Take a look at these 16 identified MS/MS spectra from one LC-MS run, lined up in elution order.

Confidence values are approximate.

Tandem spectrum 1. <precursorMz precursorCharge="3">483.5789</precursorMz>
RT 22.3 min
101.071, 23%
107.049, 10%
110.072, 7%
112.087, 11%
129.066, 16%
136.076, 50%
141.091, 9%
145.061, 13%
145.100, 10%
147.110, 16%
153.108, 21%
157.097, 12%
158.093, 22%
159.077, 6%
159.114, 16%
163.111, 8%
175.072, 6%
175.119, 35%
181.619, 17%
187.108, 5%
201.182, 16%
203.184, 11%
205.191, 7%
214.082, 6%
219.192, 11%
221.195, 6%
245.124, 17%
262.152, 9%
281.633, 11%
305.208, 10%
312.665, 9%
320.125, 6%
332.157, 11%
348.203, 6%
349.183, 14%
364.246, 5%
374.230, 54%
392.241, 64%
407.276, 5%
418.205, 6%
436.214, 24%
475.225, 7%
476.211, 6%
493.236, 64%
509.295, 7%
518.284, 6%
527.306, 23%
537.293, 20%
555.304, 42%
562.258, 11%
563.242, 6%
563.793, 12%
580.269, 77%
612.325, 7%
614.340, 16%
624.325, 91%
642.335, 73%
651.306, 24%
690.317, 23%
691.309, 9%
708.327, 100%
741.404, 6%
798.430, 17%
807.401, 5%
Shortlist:
  [iTRAQ8plex]-SYSVGASGSSSR (secure, 99%)
Matched peaks: [(101.07, "internal GA-CO"), (112.09, "Imm-R-NH3"), (129.07, "internal GA"), (136.08, "Imm-Y"), (145.06, "internal SG"), (157.10, "internal VG"), (158.09, "y1-NH3"), (159.08, "internal AS"), (159.11, "internal SV-CO"), (175.07, "internal SS"), (175.12, "y1"), (187.11, "internal SV"), (245.12, "y2-NH3"), (262.15, "y2"), (281.63, "y6-H2O^2"), (332.16, "y3-NH3"), (349.18, "y3"), (364.25, "a1"), (392.24, "b1"), (418.21, "y4-H2O"), (436.21, "y4"), (475.23, "y5-H2O"), (476.21, "y5-NH3"), (493.24, "y5"), (537.29, "b2-H2O"), (555.30, "b2"), (562.26, "y6-H2O"), (563.24, "y6-NH3"), (580.27, "y6"), (614.34, "a3"), (624.33, "b3-H2O"), (642.34, "b3"), (651.31, "y7"), (690.32, "y8-H2O"), (708.33, "y8"), (741.40, "b4"), (798.43, "b5"), (807.40, "y9")]

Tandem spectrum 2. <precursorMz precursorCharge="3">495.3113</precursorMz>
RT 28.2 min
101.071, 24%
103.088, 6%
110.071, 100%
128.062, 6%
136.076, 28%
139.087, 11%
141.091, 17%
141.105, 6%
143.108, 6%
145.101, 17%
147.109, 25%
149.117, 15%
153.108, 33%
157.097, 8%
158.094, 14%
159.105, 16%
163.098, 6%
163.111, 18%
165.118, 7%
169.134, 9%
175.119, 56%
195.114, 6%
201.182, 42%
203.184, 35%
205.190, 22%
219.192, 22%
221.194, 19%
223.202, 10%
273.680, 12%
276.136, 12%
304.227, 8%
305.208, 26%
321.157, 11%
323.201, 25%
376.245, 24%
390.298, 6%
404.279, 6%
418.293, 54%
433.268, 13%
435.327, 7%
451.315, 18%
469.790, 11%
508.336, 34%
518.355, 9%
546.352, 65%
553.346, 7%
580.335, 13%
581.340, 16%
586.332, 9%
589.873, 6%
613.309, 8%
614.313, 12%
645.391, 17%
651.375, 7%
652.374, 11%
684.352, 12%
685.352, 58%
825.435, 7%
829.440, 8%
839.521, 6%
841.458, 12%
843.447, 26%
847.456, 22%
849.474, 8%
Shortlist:
  [iTRAQ8plex]-LQPPVHGK[iTRAQ8plex] (secure, 98%)
Matched peaks: [(101.07, "Imm-Q"), (110.07, "Imm-H"), (305.21, "cleaved tag"), (323.20, "y3^2"), (390.30, "a1"), (418.29, "b1"), (451.32, "y1"), (469.79, "y6^2"), (508.34, "y2"), (518.36, "a2"), (546.35, "b2"), (645.39, "y3"), (839.52, "b5")]

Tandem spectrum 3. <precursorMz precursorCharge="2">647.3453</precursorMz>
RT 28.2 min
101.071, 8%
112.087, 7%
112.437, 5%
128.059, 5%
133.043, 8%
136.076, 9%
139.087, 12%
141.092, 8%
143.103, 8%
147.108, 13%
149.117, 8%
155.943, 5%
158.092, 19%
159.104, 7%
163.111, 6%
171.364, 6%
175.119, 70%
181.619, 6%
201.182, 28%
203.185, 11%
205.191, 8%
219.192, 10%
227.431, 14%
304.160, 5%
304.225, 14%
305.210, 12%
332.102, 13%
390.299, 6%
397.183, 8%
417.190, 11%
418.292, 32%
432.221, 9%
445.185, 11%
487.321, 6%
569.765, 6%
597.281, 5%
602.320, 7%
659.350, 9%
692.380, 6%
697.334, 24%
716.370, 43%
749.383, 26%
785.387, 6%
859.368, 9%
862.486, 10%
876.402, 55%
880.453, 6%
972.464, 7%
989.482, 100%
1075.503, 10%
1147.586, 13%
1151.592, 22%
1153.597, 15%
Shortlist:
  [iTRAQ8plex]-LC[Carbamidomethyl]GGGIQER (secure, 99%)
Matched peaks: [(101.07, "Imm-Q"), (112.09, "Imm-R-NH3"), (133.04, "Imm-C(cam)"), (158.09, "y1-NH3"), (175.12, "y1"), (304.16, "y2"), (332.10, "internal C[Carbamidomethyl]GGG"), (390.30, "a1"), (418.29, "b1"), (432.22, "y3"), (602.32, "y5"), (659.35, "y6"), (692.38, "b4"), (716.37, "y7"), (749.38, "b5"), (859.37, "y8-NH3"), (862.49, "b6"), (876.40, "y8")]

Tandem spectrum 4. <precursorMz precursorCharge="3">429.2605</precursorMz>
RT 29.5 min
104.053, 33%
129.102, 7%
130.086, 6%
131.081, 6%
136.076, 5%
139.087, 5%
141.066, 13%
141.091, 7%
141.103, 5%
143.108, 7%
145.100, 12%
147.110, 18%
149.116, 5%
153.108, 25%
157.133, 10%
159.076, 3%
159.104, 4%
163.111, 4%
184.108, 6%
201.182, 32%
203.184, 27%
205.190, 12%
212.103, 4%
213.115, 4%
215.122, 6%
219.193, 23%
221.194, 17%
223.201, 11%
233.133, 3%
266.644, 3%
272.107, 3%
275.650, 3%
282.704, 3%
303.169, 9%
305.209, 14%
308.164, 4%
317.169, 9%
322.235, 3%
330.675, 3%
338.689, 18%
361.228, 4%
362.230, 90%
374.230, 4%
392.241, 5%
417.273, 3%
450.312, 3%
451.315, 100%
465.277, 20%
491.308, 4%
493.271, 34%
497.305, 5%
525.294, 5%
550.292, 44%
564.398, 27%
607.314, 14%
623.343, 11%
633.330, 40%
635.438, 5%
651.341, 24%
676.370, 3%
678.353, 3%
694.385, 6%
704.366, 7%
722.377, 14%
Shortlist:
  [iTRAQ8plex]-GMGTALK[iTRAQ8plex] (secure, 99%)
Matched peaks: [(104.05, "Imm-M"), (131.08, "internal GT-CO"), (141.07, "internal GT-H2O"), (159.08, "internal GT"), (282.70, "y2^2"), (305.21, "cleaved tag"), (362.23, "b1"), (451.32, "y1"), (465.28, "a2"), (493.27, "b2"), (550.29, "b3"), (564.40, "y2"), (623.34, "a4"), (633.33, "b4-H2O"), (635.44, "y3"), (651.34, "b4"), (694.39, "a5"), (704.37, "b5-H2O"), (722.38, "b5")]

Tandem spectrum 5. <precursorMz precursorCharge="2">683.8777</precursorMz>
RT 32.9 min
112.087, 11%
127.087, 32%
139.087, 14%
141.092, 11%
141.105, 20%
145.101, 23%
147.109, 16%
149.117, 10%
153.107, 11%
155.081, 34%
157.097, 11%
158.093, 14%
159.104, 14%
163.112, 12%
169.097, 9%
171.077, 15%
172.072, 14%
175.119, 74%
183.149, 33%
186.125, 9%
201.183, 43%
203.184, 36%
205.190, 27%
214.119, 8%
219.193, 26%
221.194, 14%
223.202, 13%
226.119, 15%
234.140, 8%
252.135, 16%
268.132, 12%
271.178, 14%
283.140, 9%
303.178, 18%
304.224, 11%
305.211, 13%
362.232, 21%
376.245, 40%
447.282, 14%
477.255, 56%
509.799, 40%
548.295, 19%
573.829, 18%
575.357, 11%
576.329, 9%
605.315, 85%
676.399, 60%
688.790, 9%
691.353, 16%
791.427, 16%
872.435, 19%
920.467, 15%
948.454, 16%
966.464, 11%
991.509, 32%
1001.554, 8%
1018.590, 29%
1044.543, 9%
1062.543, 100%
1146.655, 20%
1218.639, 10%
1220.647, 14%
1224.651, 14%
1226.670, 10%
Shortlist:
  [iTRAQ8plex]-AAEDTSSILR (secure, 99%)
Matched peaks: [(112.09, "Imm-R-NH3"), (158.09, "y1-NH3"), (175.12, "y1"), (271.18, "y2-NH3"), (305.21, "cleaved tag"), (376.25, "b1"), (447.28, "b2"), (575.36, "y5"), (576.33, "b3"), (676.40, "y6"), (691.35, "b4"), (791.43, "y7"), (920.47, "y8"), (948.45, "b7-H2O"), (966.46, "b7"), (991.51, "y9")]

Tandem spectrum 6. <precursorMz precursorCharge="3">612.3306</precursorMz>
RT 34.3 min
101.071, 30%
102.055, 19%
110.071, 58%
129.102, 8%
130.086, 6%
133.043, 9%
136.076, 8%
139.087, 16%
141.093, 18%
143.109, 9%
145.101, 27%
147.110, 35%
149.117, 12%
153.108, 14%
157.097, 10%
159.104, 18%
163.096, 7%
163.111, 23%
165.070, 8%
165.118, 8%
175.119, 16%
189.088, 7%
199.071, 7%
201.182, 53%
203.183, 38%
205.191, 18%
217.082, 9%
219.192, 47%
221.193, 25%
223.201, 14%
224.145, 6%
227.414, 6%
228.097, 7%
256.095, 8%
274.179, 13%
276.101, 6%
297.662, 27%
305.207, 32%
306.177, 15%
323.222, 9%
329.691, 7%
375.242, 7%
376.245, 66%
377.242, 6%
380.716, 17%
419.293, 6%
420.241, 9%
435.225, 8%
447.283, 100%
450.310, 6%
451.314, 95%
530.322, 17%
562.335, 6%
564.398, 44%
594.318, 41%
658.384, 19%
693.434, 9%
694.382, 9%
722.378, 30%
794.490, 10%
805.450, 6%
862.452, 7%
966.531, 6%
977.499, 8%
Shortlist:
  [iTRAQ8plex]-AAM[Oxidation]QFGDTEIK[iTRAQ8plex] (secure, 99%)
Matched peaks: [(101.07, "Imm-Q"), (102.06, "Imm-E"), (305.21, "cleaved tag"), (376.25, "b1"), (447.28, "b2"), (451.31, "y1"), (530.32, "b3-CH4SO"), (564.40, "y2"), (594.32, "b3"), (693.43, "y3"), (694.38, "a4"), (722.38, "b4"), (794.49, "y4"), (966.53, "y6")]

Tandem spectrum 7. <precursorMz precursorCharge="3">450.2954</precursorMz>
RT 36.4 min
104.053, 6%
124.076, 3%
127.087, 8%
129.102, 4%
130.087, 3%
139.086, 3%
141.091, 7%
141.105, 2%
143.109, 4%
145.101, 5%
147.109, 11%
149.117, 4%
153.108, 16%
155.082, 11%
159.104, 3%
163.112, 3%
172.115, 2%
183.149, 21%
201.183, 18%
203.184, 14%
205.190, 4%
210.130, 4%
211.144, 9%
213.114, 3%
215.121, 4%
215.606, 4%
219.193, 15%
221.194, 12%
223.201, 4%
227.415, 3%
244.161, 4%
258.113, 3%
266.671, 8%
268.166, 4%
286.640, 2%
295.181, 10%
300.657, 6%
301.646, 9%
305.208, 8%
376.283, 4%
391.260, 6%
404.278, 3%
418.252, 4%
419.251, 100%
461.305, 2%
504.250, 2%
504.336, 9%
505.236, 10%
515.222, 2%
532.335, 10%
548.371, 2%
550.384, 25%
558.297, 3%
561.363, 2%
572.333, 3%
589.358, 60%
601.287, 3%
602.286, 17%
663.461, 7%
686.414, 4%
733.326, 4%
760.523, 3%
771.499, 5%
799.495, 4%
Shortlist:
  [iTRAQ8plex]-NIGPLVK[iTRAQ8plex] (probable, 95%)
Matched peaks: [(127.09, "internal GP-CO"), (155.08, "internal GP"), (183.15, "internal PL-CO"), (211.14, "internal PL"), (268.17, "internal IGP"), (305.21, "cleaved tag"), (391.26, "a1"), (419.25, "b1"), (504.34, "a2"), (532.34, "b2"), (550.38, "y2"), (561.36, "a3"), (572.33, "b3-NH3"), (589.36, "b3"), (663.46, "y3"), (686.41, "b4"), (760.52, "y4"), (771.50, "a5"), (799.50, "b5")]

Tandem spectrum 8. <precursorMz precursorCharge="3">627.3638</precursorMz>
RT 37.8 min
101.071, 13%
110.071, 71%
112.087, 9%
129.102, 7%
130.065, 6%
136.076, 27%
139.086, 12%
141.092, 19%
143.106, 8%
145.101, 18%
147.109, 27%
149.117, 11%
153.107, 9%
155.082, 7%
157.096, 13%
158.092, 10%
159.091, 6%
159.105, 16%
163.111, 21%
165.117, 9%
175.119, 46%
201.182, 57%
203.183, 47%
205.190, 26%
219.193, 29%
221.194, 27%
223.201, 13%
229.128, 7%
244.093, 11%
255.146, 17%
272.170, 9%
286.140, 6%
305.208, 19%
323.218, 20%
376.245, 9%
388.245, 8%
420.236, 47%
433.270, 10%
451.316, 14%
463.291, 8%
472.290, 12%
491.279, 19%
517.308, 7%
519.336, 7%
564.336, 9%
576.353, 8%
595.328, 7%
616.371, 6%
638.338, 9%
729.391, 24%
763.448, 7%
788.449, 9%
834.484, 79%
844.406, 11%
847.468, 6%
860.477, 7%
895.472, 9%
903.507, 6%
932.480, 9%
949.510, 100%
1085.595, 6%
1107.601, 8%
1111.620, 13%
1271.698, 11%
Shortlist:
  [iTRAQ8plex]-WLK[iTRAQ8plex]DQELSPR (probable, 90%)
Matched peaks: [(101.07, "Imm-Q"), (112.09, "Imm-R-NH3"), (158.09, "y1-NH3"), (159.09, "Imm-W"), (175.12, "y1"), (255.15, "y2-NH3"), (272.17, "y2"), (463.29, "a1"), (472.29, "y4"), (576.35, "b4^2"), (729.39, "y6"), (844.41, "y7")]

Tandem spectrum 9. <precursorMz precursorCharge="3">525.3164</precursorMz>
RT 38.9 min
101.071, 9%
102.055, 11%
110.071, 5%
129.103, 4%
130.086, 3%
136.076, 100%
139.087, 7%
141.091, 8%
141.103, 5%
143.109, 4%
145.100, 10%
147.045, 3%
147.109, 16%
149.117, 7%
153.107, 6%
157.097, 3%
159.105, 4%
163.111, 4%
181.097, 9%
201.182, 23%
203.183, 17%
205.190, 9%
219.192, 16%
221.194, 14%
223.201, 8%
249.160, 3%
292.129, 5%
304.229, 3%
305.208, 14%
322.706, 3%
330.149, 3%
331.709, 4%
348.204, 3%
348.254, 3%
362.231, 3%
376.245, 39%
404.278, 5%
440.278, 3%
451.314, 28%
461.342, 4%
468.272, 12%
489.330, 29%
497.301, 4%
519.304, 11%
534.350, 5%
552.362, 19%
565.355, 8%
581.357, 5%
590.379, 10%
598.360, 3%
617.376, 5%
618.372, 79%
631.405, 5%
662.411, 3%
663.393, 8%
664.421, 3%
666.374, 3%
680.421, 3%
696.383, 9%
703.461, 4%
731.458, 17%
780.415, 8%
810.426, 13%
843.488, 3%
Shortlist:
  [iTRAQ8plex]-ALEIYQTK[iTRAQ8plex] (secure, 99%)
Matched peaks: [(101.07, "Imm-Q"), (102.06, "Imm-E"), (136.08, "Imm-Y"), (292.13, "internal YQ"), (305.21, "cleaved tag"), (331.71, "y3-H2O^2"), (348.25, "a1"), (376.25, "b1"), (451.31, "y1"), (489.33, "b2"), (534.35, "y2-H2O"), (552.36, "y2"), (590.38, "a3"), (618.37, "b3"), (662.41, "y3-H2O"), (663.39, "y3-NH3"), (680.42, "y3"), (703.46, "a4"), (731.46, "b4"), (843.49, "y4")]

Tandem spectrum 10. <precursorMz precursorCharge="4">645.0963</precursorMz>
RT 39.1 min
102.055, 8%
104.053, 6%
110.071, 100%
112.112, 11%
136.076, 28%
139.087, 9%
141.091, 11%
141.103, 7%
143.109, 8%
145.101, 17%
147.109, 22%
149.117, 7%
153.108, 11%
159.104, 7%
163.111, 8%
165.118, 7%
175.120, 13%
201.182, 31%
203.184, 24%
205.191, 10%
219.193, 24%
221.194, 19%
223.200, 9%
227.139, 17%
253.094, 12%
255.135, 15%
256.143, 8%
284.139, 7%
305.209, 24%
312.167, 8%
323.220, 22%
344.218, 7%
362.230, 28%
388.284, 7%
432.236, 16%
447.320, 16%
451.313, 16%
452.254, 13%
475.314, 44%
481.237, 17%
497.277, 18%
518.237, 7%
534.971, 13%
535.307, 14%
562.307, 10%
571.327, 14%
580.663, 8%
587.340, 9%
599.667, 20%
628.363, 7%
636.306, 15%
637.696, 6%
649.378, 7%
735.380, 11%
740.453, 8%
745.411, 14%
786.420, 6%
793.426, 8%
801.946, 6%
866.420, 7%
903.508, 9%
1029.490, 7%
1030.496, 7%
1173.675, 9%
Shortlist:
  [iTRAQ8plex]-GLPPAHDPWEPK[iTRAQ8plex]PDWAR (probable, 90%)
Matched peaks: [(102.06, "Imm-E"), (110.07, "Imm-H"), (175.12, "y1"), (362.23, "b1"), (432.24, "y3"), (447.32, "a2"), (475.31, "b2"), (518.24, "internal PPAHD"), (587.34, "y7^2"), (740.45, "b5"), (793.43, "y10^2"), (1173.68, "y7")]

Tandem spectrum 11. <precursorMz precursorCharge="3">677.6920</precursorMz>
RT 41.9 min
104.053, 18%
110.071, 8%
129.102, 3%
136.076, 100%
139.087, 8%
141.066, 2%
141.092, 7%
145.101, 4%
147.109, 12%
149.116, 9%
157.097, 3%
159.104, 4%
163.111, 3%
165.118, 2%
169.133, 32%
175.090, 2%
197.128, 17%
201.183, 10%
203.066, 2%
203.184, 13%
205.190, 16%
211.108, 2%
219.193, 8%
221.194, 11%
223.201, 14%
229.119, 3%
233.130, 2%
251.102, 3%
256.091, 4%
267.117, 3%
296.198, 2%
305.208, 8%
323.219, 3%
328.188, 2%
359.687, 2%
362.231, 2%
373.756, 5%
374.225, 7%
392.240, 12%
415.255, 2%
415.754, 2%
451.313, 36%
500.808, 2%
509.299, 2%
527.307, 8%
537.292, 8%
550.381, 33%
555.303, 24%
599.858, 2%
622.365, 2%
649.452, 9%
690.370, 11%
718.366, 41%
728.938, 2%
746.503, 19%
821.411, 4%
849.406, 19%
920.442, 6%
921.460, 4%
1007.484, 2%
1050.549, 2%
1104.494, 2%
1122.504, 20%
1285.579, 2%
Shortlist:
  [iTRAQ8plex]-SYYMASDYPVVK[iTRAQ8plex] (secure, 99%)
Matched peaks: [(104.05, "Imm-M"), (136.08, "Imm-Y"), (169.13, "internal PV-CO"), (197.13, "internal PV"), (203.07, "internal SD"), (305.21, "cleaved tag"), (373.76, "y4^2"), (392.24, "b1"), (451.31, "y1"), (527.31, "a2"), (537.29, "b2-H2O"), (550.38, "y2"), (555.30, "b2"), (649.45, "y3"), (690.37, "a3"), (718.37, "b3"), (746.50, "y4"), (821.41, "a4"), (849.41, "b4"), (920.44, "b5"), (1007.48, "b6"), (1104.49, "b7-H2O"), (1122.50, "b7"), (1285.58, "b8")]

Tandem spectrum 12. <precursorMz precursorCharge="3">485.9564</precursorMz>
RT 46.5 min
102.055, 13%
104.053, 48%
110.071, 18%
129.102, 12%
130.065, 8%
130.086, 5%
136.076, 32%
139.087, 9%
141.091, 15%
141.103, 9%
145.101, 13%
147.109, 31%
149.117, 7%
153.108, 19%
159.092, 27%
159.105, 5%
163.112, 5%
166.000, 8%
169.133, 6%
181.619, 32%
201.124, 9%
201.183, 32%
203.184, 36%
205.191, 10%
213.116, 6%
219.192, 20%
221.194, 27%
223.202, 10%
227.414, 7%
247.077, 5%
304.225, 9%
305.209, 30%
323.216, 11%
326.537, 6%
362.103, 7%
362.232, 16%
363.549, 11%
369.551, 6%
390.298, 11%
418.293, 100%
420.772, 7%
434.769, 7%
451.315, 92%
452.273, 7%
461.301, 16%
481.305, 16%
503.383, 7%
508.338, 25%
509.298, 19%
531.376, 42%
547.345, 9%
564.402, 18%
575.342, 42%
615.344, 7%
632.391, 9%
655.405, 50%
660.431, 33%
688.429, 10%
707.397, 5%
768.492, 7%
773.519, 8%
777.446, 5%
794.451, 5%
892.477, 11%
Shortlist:
  [iTRAQ8plex]-LLMDDLK[iTRAQ8plex] (probable, 90%)
Matched peaks: [(104.05, "Imm-M"), (305.21, "cleaved tag"), (362.10, "internal MDD"), (390.30, "a1"), (418.29, "b1"), (451.32, "y1"), (503.38, "a2"), (531.38, "b2"), (564.40, "y2"), (777.45, "b4"), (794.45, "y4"), (892.48, "b5")]

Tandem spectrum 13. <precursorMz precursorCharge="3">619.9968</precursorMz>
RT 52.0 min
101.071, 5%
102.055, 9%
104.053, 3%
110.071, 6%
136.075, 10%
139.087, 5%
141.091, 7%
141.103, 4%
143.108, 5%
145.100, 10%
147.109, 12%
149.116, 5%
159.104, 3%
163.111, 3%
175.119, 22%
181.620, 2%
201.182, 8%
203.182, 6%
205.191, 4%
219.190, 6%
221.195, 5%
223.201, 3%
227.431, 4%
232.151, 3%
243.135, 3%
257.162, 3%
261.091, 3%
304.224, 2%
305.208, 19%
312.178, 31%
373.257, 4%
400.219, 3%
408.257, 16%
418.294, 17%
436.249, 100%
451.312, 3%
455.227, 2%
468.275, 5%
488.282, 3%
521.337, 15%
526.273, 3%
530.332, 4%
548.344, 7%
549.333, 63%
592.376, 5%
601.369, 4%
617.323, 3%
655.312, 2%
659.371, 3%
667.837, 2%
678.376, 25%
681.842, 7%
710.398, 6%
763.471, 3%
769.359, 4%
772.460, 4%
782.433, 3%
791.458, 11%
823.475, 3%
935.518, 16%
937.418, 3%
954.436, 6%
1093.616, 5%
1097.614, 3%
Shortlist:
  [iTRAQ8plex]-IMELLGQNEVDHR (secure, 99%)
Matched peaks: [(101.07, "Imm-Q"), (102.06, "Imm-E"), (104.05, "Imm-M"), (110.07, "Imm-H"), (175.12, "y1"), (312.18, "y2"), (418.29, "b1"), (521.34, "a2"), (526.27, "y4"), (549.33, "b2"), (655.31, "y5"), (678.38, "b3"), (763.47, "a4"), (769.36, "y6"), (791.46, "b4"), (937.42, "y8-NH3"), (954.44, "y8")]

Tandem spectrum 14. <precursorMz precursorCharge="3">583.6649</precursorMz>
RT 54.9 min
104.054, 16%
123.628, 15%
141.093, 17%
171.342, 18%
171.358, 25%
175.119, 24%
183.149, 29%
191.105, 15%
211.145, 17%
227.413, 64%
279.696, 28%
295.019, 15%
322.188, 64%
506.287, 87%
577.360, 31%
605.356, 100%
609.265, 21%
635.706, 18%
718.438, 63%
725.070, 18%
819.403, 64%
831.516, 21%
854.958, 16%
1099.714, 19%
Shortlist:
  [iTRAQ8plex]-SNVLLVPLGDDFR (secure, 99%)
Matched peaks: [(175.12, "y1"), (183.15, "internal PL-CO"), (211.15, "internal PL"), (322.19, "y2"), (506.29, "b2"), (577.36, "a3"), (605.36, "b3"), (609.27, "y5"), (718.44, "b4"), (819.40, "y7"), (831.52, "b5")]

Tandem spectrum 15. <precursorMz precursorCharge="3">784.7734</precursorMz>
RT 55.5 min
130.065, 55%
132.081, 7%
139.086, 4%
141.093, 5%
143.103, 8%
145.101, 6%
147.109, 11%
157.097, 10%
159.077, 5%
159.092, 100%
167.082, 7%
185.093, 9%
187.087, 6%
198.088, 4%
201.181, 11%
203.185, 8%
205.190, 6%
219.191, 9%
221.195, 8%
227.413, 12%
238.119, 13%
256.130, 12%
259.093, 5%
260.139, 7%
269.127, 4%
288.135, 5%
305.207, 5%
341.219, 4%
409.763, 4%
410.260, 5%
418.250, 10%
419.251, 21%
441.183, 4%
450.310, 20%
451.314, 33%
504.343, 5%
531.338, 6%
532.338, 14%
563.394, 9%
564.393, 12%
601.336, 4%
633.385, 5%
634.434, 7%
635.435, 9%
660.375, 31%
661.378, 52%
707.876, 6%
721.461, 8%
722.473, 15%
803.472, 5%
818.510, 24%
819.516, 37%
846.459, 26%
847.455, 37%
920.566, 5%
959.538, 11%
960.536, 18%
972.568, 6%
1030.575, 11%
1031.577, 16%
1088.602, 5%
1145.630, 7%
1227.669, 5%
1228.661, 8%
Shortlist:
  [iTRAQ8plex]-NLEWIAGGTWTPSALK[iTRAQ8plex] (secure, 99%)
Matched peaks: [(157.10, "internal PS-CO"), (159.08, "internal GT"), (159.09, "Imm-W"), (167.08, "internal PS-H2O"), (185.09, "internal PS"), (410.26, "y5^2"), (419.25, "b1"), (451.31, "y1"), (504.34, "a2"), (532.34, "b2"), (564.39, "y2"), (633.39, "a3"), (635.44, "y3"), (661.38, "b3"), (722.47, "y4"), (819.52, "y5"), (846.46, "y13^2"), (847.46, "b4"), (920.57, "y6"), (960.54, "b5"), (1031.58, "b6"), (1088.60, "b7"), (1145.63, "b8"), (1228.66, "b9-H2O")]

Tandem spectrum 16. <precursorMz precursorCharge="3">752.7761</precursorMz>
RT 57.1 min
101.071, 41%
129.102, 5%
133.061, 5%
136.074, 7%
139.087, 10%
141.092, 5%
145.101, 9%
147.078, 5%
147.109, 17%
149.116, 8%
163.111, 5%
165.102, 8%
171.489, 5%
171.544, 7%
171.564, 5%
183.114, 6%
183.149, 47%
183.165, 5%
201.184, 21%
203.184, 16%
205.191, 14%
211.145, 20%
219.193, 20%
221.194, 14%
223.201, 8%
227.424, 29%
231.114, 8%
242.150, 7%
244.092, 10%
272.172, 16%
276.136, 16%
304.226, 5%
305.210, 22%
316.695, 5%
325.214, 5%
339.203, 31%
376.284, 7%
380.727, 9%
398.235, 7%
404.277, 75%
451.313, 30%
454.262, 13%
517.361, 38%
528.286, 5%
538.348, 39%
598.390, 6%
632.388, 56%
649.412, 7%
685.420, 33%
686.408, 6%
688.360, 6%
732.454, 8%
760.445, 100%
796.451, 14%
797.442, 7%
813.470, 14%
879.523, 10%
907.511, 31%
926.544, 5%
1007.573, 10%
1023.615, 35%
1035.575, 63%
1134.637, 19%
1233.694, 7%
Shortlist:
  [iTRAQ8plex]-VLDQFQVVPLQFSK[iTRAQ8plex] (secure, 99%)
Matched peaks: [(101.07, "Imm-Q"), (244.09, "internal DQ"), (305.21, "cleaved tag"), (376.28, "a1"), (398.24, "y4-H2O^2"), (404.28, "b1"), (451.31, "y1"), (517.36, "b2"), (538.35, "y2"), (632.39, "b3"), (685.42, "y3"), (732.45, "a4"), (760.45, "b4"), (796.45, "y4-NH3"), (813.47, "y4"), (907.51, "b5"), (926.54, "y5"), (1007.57, "a6"), (1023.62, "y6"), (1035.58, "b6"), (1134.64, "b7"), (1233.69, "b8")]

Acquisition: Species of origin: Capra hircus. The protease here was trypsin. The instrument in this experiment was Q Exactive HF.